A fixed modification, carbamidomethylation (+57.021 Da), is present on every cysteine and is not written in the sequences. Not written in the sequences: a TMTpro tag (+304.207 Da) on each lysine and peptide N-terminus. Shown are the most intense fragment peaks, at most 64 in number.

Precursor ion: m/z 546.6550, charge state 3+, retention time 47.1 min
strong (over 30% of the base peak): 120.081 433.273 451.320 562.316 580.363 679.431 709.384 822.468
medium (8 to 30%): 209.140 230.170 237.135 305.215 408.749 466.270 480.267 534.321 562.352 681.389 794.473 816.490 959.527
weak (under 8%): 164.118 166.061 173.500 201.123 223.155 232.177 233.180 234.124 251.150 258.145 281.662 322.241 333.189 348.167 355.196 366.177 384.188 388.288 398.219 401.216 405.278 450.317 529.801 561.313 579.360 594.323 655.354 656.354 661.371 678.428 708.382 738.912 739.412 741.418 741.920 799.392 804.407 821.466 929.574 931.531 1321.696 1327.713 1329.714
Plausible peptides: {"QEFLHVEK": "near certain"}
Modified residues: only the fixed ones
Mass error: -0.1 ppm
Fragment matches: 120.08 is F immonium | 209.14 is internal HV-CO | 223.16 is internal LH-CO | 237.14 is internal HV | 251.15 is internal LH | 305.22 is tag ion | 348.17 is internal HVE-H2O | 366.18 is internal HVE | 398.22 is internal FLH | 405.28 is a1 | 408.75 is y4^2+ | 433.27 is b1 | 451.32 is y1 | 480.27 is b5^2+ | 529.80 is b6^2+ | 534.32 is a2 | 562.32 is b2 | 562.35 is y2-H2O | 580.36 is y2 | 594.32 is b7^2+ | 679.43 is y3 | 681.39 is a3 | 709.38 is b3 | 794.47 is a4 | 816.49 is y4 | 822.47 is b4 | 929.57 is y5 | 931.53 is a5 | 959.53 is b5

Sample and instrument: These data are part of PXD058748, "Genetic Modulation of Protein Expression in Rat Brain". Taxon: Rattus norvegicus. Protease used: trypsin. Fragmentation was carried out by HCD, with Orbitrap Fusion as the instrument.